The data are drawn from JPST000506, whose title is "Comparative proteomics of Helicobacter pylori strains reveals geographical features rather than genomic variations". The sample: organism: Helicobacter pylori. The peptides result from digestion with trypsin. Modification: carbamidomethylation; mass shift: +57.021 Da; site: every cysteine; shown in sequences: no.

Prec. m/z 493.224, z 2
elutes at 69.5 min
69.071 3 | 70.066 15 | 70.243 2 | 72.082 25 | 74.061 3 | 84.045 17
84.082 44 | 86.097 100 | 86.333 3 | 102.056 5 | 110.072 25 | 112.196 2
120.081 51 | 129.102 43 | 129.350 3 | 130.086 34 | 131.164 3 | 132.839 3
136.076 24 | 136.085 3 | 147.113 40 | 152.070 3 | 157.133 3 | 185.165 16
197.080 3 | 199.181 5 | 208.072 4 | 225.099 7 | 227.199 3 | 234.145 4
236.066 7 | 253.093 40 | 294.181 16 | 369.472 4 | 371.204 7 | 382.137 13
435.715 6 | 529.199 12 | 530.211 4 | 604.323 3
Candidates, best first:
1. DHEFYFK, probability 0.99
Mods: none; Elemental formula: C48H60N10O13; Calculated monoisotopic mass: 984.4341 Da; Intensity explained: 63%; Observed mass: 984.433 Da
Peak assignments: 84.045: immonium E-H2O, 84.082: immonium K-NH3, 102.056: immonium E, 110.072: immonium H, 120.081: immonium F, 129.102: y_1-H2O, 130.086: y_1-NH3, 136.076: immonium Y, 147.113: y_1, 225.099: a_2, 253.093: b_2, 294.181: y_2, 382.137: b_3, 435.715: y_6 2+, 529.199: b_4, 604.323: y_4